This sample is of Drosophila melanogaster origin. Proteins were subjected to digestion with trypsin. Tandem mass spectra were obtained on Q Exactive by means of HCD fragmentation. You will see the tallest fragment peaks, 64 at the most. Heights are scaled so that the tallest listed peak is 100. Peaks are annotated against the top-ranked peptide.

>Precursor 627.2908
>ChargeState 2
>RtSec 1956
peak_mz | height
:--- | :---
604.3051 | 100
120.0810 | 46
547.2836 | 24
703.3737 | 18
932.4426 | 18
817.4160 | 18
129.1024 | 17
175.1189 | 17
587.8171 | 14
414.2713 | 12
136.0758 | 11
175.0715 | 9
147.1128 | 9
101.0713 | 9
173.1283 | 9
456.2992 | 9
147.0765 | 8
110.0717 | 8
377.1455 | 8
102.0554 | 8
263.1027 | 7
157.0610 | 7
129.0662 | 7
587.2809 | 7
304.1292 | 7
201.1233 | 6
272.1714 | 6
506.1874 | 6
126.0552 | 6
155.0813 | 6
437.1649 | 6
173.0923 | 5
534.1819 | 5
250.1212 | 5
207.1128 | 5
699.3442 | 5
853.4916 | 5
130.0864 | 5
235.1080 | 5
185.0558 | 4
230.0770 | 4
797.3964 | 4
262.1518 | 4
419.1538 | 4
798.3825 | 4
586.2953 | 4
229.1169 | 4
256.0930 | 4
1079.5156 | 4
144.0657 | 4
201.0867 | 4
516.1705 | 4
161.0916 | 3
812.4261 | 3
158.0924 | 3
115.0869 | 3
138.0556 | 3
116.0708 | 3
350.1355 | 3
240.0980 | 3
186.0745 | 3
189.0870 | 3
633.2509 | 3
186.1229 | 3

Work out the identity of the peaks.
175.1189,y1
262.1518,y2
547.2836,y5
604.3051,y6
703.3737,y7
817.4160,y8
932.4426,y9
1079.5156,y10
175.0715,b2
437.1649,b4
158.0924,y1-NH3
586.2953,y6-H2O
587.2809,y6-NH3
157.0610,b2-H2O
304.1292,b3-H2O
419.1538,b4-H2O
534.1819,b5-NH3
633.2509,b6-NH3
147.0765,a2
155.0813,int. GP
161.0916,int. ST-CO
189.0870,int. ST
207.1128,int. SF-CO
230.0770,int. DN
235.1080,int. SF
263.1027,int. FD
350.1355,int. SFD
377.1455,int. FDN
120.0810,immonium F

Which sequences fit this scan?
* SSFDNVGPSTSR	99%

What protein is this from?
Tetratricopeptide repeat protein 14 homolog (CG6621, Q9VGU5), residues 606 to 617 (other genes whose proteins hold it: 1).

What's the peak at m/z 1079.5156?
m/z 1079.5156 is y10: the last 10 residues (FDNVGPSTSR), charge 1+.

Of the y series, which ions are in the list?
y1, y2, y5, y6, y7, y8, y9 and y10.

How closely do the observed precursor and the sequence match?
That is an error of -1.1 ppm, since the calculated m/z is 627.2915.